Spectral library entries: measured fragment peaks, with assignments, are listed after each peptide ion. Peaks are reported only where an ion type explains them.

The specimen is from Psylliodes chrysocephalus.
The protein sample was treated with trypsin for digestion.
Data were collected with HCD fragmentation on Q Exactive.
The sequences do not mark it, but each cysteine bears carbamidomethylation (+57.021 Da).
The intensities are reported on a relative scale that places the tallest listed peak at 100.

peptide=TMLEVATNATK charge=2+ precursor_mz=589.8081
84.081 12 imm K-NH3
86.097 85 imm L/I
129.102 66 y1-H2O
147.113 24 y1
205.101 100 a2
233.095 83 b2
346.180 18 b3
475.222 10 b4
534.288 15 y5
605.326 34 y6
704.393 45 y7
833.437 42 y8
946.523 49 y9
Assignment confidence: very strong, 99%